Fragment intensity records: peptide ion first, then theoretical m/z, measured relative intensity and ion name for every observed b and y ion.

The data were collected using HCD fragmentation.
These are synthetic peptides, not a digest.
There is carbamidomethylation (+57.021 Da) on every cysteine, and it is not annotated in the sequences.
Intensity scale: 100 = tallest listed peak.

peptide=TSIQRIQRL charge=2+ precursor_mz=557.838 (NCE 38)
132.10 12 y1
189.09 100 b2
288.20 24 y2
302.17 8 b3
343.23 8 y5²⁺
407.26 24 y6²⁺
416.26 80 y3
430.23 8 b4
463.80 12 y7²⁺
492.29 92 b8²⁺
507.31 24 y8²⁺
529.35 80 y4
586.33 52 b5
699.41 32 b6
813.51 8 y6
827.47 56 b7

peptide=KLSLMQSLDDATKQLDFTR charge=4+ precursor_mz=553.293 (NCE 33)
175.12 11 y1
242.19 5 b2
276.17 5 y2
287.18 2 b5²⁺
329.22 4 b3
351.20 4 b6²⁺
394.72 6 b7²⁺
423.24 29 y3
442.30 35 b4
454.25 12 y7²⁺
504.78 14 y8²⁺
538.26 21 y4
540.30 25 y9²⁺
573.34 29 b5
597.81 38 y10²⁺
651.35 21 y5
655.32 100 y11²⁺
701.40 11 b6
711.86 21 y12²⁺
755.38 43 y13²⁺
779.40 29 y6
780.41 13 b14²⁺
788.43 18 b7
819.41 4 y14²⁺
901.52 1 b8
907.50 9 y7
1008.55 6 y8
1079.58 1 y9

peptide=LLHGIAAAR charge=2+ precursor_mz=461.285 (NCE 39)
175.12 20 y1
246.16 2 y2
317.19 3 y3
348.20 40 y7²⁺
364.23 6 b3
388.23 17 y4
421.26 2 b4
501.31 18 y5
558.34 100 y6
695.39 20 y7
808.48 2 y8

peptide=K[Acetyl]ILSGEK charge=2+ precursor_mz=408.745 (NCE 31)
147.11 16 y1
276.16 5 y2
284.20 19 b2
333.18 20 y3
397.28 4 b3
420.21 45 y4
533.29 100 y5
646.38 33 y6